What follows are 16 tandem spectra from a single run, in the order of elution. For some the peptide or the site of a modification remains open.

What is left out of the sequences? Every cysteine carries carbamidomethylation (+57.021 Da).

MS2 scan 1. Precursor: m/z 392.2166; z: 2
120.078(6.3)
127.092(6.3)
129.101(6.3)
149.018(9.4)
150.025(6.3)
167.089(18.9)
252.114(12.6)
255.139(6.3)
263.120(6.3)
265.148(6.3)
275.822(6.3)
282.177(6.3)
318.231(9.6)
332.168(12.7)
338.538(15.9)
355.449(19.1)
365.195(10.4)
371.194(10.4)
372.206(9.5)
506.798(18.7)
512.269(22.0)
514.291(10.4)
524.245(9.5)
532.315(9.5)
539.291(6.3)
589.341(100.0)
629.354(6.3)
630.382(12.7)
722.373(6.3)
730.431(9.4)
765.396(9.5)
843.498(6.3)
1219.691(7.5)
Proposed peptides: unassigned
Neutral mass: 782.419 Da

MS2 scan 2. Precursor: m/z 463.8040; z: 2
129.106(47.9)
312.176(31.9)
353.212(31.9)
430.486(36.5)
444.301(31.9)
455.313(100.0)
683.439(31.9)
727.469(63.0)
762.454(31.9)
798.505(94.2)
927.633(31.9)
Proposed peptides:
1) KAVAISLPK - 0.90
Molecular formula: C43H79N11O11 | Calculated monoisotopic mass: 925.5961 Da | Share of listed intensity explained: 41% | Neutral mass: 925.593 Da
Ions assigned: 353.21 b4-NH3+ | 683.44 b7+ | 727.47 y7+ | 798.51 y8+

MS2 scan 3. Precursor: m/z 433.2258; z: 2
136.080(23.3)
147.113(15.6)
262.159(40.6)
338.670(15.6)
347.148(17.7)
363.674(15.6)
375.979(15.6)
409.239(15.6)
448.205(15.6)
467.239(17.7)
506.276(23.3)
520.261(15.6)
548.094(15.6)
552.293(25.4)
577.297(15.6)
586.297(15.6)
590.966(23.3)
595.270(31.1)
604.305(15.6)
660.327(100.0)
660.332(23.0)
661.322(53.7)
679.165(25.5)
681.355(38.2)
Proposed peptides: no reliable match
Neutral mass: 864.437 Da

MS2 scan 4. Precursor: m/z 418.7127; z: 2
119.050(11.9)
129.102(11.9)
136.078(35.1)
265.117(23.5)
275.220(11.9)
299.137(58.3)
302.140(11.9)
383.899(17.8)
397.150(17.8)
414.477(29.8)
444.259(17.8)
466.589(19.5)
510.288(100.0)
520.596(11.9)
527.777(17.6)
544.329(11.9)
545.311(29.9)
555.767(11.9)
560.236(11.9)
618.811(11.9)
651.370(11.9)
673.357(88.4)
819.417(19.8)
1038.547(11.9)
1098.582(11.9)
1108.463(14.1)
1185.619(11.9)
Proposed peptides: no peptide assigned
Neutral mass: 835.411 Da

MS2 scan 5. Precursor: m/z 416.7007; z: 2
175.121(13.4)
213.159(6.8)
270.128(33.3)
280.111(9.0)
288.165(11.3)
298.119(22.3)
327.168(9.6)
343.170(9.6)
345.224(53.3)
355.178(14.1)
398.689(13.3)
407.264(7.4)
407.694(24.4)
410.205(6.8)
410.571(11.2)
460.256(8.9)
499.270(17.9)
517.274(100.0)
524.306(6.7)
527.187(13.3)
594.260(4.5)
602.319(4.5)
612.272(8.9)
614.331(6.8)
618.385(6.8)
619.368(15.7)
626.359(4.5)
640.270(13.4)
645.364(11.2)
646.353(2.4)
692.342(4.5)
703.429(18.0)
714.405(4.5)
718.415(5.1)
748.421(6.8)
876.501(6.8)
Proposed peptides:
1) EWGDGIR - 0.80
Neutral mass: 831.387 Da
Ions assigned: 175.12 y1+ | 298.12 b2-H2O+ | 343.17 y6-H2O++ | 345.22 y3+ | 407.69 precursor-H2O++ | 460.26 y4+ | 499.27 y5-H2O+ | 517.27 y5+ | 527.19 b5-H2O+ | 640.27 b6-H2O+

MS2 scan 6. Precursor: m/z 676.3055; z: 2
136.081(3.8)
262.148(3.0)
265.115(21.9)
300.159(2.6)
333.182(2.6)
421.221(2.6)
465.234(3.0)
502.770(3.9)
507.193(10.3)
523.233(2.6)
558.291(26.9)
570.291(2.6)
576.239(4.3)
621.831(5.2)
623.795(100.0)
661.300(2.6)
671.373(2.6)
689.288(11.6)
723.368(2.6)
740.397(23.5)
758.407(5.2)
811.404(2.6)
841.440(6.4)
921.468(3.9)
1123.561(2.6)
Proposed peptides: no peptide assigned
Neutral mass: 1350.596 Da

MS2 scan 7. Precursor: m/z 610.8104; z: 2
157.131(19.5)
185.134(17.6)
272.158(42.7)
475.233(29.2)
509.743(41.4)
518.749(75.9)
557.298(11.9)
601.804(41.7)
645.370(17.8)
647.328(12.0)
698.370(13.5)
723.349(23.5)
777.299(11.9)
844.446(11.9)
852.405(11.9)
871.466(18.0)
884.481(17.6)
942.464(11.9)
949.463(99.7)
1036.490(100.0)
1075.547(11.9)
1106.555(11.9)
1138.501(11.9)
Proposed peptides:
1) IASPEGQDYLK - 0.70
Neutral mass: 1219.606 Da
Ions assigned: 157.13 a2+ | 272.16 b3+ | 475.23 y8++ | 509.74 y9-H2O++ | 518.75 y9++ | 601.80 precursor-H2O++ | 852.41 y7+ | 949.46 y8+ | 1036.49 y9+

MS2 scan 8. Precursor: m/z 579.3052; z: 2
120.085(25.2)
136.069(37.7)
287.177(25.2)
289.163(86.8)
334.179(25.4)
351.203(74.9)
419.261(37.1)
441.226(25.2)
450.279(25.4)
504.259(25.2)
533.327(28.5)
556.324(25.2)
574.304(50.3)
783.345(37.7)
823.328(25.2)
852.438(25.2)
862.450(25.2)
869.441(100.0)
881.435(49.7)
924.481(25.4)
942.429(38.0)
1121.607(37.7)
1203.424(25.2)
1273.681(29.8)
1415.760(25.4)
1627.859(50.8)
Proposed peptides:
1) YLGLHGLDNR - 0.45
Neutral mass: 1156.596 Da
Ions assigned: 289.16 y2+ | 334.18 b3+ | 441.23 y8++ | 574.30 y5+ | 869.44 b8+

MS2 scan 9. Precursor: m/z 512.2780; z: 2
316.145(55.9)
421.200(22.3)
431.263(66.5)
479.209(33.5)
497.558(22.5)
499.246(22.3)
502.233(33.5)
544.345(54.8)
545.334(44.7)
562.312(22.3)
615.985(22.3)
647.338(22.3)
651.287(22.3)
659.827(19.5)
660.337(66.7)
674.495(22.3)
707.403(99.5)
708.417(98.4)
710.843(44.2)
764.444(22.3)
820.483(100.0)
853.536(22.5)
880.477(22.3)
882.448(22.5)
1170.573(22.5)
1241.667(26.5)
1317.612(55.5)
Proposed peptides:
1) SDLYIGGVAK via the M+1 peak - 0.80
Neutral mass: 1022.541 Da (M+1 peak)
Ions assigned: 316.15 b3+ | 431.26 y5+ | 479.21 b4+ | 544.35 y6+ | 707.40 y7+ | 820.48 y8+

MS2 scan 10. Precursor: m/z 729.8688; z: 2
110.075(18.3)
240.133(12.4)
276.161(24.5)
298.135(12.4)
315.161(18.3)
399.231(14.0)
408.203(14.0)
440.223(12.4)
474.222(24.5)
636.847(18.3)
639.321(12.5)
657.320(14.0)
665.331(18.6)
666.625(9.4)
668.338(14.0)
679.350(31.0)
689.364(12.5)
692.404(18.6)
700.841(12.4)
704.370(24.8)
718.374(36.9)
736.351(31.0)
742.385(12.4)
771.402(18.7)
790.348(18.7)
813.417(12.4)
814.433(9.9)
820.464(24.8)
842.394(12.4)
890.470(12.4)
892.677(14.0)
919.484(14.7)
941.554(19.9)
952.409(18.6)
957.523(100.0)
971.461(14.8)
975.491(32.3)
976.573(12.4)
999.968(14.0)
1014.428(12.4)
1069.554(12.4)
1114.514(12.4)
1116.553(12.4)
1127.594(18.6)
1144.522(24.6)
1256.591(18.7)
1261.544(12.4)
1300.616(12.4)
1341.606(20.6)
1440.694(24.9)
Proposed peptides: no reliable match
Neutral mass: 1457.723 Da

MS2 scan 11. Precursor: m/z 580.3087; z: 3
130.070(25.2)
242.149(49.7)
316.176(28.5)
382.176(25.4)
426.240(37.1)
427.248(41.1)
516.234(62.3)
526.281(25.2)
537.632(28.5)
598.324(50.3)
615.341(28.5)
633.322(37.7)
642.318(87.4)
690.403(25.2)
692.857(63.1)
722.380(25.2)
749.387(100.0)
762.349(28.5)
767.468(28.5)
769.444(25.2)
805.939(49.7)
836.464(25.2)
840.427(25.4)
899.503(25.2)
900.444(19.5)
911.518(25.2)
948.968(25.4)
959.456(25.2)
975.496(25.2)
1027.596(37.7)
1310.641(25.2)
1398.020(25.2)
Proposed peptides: not identified
Neutral mass: 1737.904 Da

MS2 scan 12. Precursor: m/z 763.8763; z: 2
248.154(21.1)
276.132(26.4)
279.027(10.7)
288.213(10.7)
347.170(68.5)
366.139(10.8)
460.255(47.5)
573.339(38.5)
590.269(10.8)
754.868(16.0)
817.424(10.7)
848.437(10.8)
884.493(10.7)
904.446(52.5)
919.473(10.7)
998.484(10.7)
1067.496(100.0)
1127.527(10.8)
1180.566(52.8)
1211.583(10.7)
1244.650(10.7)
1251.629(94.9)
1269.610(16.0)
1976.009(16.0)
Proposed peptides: no confident match
Neutral mass: 1525.738 Da

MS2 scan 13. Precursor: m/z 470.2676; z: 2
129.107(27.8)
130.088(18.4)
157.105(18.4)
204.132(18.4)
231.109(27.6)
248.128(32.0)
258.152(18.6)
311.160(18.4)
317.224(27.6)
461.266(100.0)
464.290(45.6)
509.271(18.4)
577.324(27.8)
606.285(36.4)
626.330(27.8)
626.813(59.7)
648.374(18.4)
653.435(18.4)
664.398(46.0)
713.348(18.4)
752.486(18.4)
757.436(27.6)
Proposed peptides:
1) QFSLFLGK - 0.80
Neutral mass: 938.521 Da
Ions assigned: 130.09 y1-NH3+ | 204.13 y2+ | 317.22 y3+ | 461.27 precursor-H2O++ | 464.29 y4+ | 606.29 b5-NH3+ | 664.40 y6+

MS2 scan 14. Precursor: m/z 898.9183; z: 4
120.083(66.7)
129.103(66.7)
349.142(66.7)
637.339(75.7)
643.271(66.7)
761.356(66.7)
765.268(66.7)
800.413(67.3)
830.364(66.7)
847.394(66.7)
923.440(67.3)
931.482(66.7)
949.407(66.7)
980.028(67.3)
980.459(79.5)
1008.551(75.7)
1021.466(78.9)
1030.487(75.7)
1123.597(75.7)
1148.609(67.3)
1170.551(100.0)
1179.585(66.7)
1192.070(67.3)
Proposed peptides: no confident match
Neutral mass: 3591.644 Da

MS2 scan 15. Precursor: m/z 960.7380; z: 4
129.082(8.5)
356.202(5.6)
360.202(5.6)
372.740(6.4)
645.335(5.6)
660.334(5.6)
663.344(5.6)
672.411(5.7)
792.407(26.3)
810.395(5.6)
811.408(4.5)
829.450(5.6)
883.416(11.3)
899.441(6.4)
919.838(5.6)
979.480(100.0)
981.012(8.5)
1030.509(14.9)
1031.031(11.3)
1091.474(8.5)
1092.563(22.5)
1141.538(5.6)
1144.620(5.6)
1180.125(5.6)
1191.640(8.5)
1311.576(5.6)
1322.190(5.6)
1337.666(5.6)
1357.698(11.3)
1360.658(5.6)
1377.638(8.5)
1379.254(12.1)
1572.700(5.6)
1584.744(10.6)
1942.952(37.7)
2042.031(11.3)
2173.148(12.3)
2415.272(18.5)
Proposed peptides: no reliable match
Neutral mass: 3838.923 Da

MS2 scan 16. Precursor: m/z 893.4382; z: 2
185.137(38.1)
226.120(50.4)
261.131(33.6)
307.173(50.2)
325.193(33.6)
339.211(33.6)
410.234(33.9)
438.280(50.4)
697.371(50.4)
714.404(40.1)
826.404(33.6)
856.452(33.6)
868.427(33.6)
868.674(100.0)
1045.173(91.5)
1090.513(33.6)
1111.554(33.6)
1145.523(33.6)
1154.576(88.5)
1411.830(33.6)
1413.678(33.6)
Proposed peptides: unidentified
Neutral mass: 1784.862 Da

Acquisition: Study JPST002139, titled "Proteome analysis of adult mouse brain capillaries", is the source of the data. The sample comes from Mus musculus. Sample details: time: adult. For digestion, trypsin was used. Acquisition was done on TripleTOF 5600.